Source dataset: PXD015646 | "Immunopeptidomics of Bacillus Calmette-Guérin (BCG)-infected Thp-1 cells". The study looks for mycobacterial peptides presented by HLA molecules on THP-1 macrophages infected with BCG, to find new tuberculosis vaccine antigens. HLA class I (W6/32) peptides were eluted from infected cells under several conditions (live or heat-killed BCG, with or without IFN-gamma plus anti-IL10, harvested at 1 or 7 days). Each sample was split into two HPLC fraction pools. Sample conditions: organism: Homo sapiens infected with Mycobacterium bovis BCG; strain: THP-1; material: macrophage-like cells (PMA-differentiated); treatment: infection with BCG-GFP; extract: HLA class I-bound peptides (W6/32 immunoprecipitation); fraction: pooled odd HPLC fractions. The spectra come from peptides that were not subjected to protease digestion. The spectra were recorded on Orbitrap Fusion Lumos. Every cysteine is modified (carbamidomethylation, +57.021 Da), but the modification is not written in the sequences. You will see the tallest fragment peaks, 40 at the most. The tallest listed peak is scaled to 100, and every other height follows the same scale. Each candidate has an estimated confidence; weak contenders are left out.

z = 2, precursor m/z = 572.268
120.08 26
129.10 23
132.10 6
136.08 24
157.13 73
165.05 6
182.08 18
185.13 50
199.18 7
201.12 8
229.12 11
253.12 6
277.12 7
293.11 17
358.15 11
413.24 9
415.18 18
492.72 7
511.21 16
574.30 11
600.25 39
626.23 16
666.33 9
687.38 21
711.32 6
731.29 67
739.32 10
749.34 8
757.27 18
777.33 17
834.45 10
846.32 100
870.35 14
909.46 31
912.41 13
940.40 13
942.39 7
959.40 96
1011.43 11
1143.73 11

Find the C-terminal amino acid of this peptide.
A, alanine.

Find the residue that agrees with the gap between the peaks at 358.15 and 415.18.
The separation is 57.03, consistent with glycine (G) at residue mass 57.02.

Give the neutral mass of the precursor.
With 1.00728 as the proton mass, (m/z − 1.00728) × 2 = 1142.521 Da.

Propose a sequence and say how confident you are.
ALLDMGQGHMA
Reliability: very high, 99%
Other contenders: none

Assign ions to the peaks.
157.13	a2
185.13	b2
201.12	int LD-CO
229.12	int LD
358.15	y3
413.24	b4
415.18	y4
600.25	y6
731.29	y7
846.32	y8
959.40	y9